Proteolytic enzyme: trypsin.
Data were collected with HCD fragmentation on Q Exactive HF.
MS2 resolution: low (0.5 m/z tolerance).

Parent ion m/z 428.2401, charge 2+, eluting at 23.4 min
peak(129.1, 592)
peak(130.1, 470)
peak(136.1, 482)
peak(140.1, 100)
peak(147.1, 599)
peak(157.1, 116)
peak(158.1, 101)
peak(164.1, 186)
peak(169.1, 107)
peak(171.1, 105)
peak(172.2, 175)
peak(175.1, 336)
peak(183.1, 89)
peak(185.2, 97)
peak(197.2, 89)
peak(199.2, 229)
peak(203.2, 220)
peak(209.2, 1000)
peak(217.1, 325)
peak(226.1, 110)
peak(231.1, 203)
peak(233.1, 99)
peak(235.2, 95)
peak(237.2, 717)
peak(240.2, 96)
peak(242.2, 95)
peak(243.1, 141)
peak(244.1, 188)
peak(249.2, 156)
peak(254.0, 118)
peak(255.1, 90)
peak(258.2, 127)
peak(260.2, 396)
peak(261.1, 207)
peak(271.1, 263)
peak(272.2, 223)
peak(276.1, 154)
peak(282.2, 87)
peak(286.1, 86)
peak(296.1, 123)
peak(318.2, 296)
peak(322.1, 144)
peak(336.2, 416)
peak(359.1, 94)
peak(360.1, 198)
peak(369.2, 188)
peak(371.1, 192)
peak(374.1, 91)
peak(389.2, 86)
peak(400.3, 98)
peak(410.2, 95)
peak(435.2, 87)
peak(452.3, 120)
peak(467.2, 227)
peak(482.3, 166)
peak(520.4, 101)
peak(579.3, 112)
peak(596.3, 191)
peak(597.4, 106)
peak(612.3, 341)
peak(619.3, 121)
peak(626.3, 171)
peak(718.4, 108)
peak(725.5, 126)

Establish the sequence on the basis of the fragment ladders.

The precursor, m/z 428.2401 with charge state 2+, has neutral mass 854.466 Da.

y-ion series, C-terminus onward, starting at 19.018 (water plus a proton):
y1 147.1: +128.1 = K/Q
y2 260.2: +113.1 = L/I
y3 389.2: +129.0 = E
y4 520.4: +131.2 = M
y5 619.3: +98.9 = V
y6 718.4: +99.1 = V
What remains between the final y ion and the whole peptide (MH+)? 137.1 = H

Start at 1.007 (a proton) and follow the b series from the N-terminus:
b2 237.2: +236.2 = possibly H + V (order not shown)
b3 336.2: +99.0 = V
b4 467.2: +131.0 = M
b5 596.3: +129.1 = E
Taking water and the last b ion from MH+ leaves 241.2 = possibly K/Q + L/I (order not shown)

The peptide that matches is HVVMELK, with a calculated mass of 854.468 Da. Note that the steps do not separate L from I or K from Q.

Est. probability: 0.99
Annotated peaks: y1-H2O 129.1, y1 147.1, a2 209.2, b2 237.2, y2-H2O 242.2, y2 260.2, b3-H2O 318.2, b3 336.2, y3 389.2, b4 467.2, y4 520.4, b5 596.3, y5 619.3, y6 718.4